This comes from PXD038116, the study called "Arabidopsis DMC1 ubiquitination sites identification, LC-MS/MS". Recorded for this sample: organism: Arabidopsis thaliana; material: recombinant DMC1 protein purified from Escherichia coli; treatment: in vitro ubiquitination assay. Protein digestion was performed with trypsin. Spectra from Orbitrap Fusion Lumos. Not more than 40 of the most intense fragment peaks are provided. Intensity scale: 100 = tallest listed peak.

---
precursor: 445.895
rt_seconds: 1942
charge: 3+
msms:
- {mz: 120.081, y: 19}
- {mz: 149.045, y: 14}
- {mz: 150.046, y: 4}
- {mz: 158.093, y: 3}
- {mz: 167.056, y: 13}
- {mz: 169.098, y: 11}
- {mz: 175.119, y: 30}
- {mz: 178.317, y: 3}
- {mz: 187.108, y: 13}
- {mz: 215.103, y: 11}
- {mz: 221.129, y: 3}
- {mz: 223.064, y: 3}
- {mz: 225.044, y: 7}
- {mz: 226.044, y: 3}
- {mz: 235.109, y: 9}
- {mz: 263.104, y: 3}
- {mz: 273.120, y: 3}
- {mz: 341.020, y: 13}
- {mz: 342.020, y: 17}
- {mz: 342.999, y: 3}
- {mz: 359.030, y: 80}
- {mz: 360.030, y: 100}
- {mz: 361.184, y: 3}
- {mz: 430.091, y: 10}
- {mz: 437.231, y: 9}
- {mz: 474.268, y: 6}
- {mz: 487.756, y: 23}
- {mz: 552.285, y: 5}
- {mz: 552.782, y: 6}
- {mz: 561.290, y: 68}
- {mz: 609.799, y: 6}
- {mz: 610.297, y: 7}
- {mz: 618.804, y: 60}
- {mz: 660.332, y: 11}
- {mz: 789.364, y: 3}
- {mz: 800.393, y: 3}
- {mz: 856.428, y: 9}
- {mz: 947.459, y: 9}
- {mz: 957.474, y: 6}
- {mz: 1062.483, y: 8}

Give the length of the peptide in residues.
12 residues in total.

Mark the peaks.
mz,ion
175.119,y1
361.184,y3
474.268,y4
660.332,y6
437.231,y8 2+
487.756,y9 2+
561.290,y10 2+
618.804,y11 2+
215.103,b2
158.093,y1-NH3
273.120,y2-NH3
856.428,y8-NH3
552.285,y10-H2O 2+
552.782,y10-NH3 2+
609.799,y11-H2O 2+
610.297,y11-NH3 2+
957.474,b9-H2O
187.108,a2
235.109,int DF-CO
263.104,int DF
120.081,F immonium

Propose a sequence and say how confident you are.
#1 VDFTGRGELADR, 0.99

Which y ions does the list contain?
y1, y3, y4, y6, y8, y9, y10 and y11.